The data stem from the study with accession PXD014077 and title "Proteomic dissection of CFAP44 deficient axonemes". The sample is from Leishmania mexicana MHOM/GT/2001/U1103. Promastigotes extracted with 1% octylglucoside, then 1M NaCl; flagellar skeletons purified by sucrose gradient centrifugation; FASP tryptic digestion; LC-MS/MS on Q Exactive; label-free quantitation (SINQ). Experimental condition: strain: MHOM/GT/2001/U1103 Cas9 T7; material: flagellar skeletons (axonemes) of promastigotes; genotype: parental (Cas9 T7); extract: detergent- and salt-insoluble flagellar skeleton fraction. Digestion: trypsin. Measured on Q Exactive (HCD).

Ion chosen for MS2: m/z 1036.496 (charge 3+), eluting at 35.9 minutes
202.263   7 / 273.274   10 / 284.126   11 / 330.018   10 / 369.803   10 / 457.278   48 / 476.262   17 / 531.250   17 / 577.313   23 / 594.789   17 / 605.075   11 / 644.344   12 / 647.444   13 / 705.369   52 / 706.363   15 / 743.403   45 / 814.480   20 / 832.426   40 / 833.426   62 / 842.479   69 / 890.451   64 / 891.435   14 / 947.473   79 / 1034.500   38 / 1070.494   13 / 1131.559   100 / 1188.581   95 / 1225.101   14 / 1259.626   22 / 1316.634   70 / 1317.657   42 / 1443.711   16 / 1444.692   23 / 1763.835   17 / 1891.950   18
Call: TTGDRIVVGSGTSGGSSGSGAGAGPSGGGAGATGMIR, good, 90%
Mods: none | Chemical formula: C122H207N43O50S | Cleavages seen: 16 of 36 | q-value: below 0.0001 | Protein's organism: Leishmania mexicana | Neutral mass: 3106.466 Da | Residues the ladder does not order: T1-R5, G9-S19, G20-A21, G29-A30, G31-A32, G34-R37
Matched peaks: 476.262 is y(4); 531.250 is b(5); 577.313 is y(5); 594.789 is y(14)++; 644.344 is b(6); 705.369 is y(7); 743.403 is b(7); 814.480 is a(8); 833.426 is y(9); 842.479 is b(8); 890.451 is y(10); 947.473 is y(11); 1034.500 is y(12); 1131.559 is y(13); 1188.581 is y(14); 1259.626 is y(15); 1316.634 is y(16); 1444.692 is y(18)